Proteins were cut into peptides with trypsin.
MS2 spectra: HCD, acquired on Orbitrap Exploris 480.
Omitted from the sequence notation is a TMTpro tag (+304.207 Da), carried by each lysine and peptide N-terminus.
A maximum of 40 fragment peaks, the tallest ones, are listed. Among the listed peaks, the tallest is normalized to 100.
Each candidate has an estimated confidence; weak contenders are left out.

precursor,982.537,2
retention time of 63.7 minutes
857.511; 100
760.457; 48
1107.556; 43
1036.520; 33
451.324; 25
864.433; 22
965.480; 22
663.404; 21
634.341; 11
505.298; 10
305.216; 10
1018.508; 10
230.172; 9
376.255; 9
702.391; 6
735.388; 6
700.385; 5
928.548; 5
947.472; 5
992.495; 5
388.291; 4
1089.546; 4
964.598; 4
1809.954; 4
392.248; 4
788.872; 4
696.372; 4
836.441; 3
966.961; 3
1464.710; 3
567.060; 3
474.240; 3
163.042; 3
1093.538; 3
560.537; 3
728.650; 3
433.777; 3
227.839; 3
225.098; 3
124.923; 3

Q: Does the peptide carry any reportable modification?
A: No, there is none to report.

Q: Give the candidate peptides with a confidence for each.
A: AEETETAAPPPDK
How sure: 99%

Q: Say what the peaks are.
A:
857.51 → y5
760.46 → y4
1107.56 → b8
1036.52 → b7
451.32 → y1
864.43 → b5
965.48 → b6
663.40 → y3
634.34 → b3
505.30 → b2
305.22 → tag ion
1018.51 → b7-H2O
376.26 → b1
735.39 → b4
928.55 → y6
947.47 → b6-H2O
1089.55 → b8-H2O
836.44 → a5

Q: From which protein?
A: Serine/threonine-protein phosphatase 4 regulatory subunit 2 (Ppp4r2, Q0VGB7), residues 273 to 285.

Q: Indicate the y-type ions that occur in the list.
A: y1, y3, y4, y5 and y6.